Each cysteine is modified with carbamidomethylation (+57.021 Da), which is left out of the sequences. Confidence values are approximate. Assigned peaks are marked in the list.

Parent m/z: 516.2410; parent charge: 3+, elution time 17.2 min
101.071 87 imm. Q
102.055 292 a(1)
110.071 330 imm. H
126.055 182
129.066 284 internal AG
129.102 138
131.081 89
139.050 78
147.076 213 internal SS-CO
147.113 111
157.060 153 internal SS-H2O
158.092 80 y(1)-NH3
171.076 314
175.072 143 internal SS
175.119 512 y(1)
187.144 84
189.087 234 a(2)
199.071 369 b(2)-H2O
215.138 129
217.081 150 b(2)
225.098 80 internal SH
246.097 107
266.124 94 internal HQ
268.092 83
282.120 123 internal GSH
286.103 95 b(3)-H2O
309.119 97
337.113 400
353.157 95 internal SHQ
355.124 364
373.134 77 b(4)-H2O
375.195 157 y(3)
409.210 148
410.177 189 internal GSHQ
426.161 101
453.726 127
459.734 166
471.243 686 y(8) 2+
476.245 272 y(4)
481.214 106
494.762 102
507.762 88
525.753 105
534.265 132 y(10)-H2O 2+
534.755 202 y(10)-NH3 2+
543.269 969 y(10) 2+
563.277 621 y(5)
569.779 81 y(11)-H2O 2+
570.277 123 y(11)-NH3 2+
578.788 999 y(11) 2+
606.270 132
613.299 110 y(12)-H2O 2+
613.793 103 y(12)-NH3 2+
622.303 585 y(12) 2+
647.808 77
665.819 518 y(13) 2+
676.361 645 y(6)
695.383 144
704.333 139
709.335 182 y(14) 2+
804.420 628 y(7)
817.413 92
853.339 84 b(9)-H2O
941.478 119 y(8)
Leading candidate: ESSSAGSHQLSTAER
ID confidence: 0.99
Molecular formula: C60H99N21O27
Calculated mass: 1545.7019 Da
Precursor mass error: -0.5 ppm
Intensity explained: 75%
Backbone bonds with an ion: 12 of 14
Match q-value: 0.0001
Measured neutral mass: 1545.701 Da
Residues whose order the peaks leave open: G6-S7, A13-E14

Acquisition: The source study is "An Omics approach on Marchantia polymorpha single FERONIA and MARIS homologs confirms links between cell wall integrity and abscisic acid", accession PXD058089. In terms of species, the sample is from Marchantia polymorpha. The sample: run type: fraction series; material: thallus with rhizoids; pooled conditions: Tak-1, Tak-2, Mpfer-1, Mpmri-1; extract: strong cation exchange fractionation; fraction: SCX fraction 7. The proteins were cleaved with trypsin. Instrument and fragmentation method: Q Exactive Plus, HCD.